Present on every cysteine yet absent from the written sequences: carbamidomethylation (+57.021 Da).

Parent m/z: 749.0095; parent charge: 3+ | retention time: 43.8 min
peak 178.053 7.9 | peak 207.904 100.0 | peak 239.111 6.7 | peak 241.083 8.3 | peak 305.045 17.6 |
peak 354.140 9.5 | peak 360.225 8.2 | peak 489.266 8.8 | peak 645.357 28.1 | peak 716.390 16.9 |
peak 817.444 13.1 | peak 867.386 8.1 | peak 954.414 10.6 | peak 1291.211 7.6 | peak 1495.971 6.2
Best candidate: SEHPESSLSSEEETAGVENVK (good)
Share of listed intensity explained: 40%; Protein: Receptor-type tyrosine-protein phosphatase N2 (PTPRN2, Q92932); Protein positions: 428-448; Organism: Homo sapiens; Observed mass: 2244.007 Da
What each peak is:
b3 354.140
y3 360.225
y4 489.266
y6 645.357
y7 716.390
y8 817.444
b8 867.386
b9 954.414

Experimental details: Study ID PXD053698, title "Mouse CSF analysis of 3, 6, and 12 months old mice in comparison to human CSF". The study's record names Homo sapiens and Mus musculus. Recorded for this sample: clinical group: no history of neurological disease; material: cerebrospinal fluid. The digesting enzyme was trypsin. The measurements used Q Exactive as the mass spectrometer and HCD for fragmentation.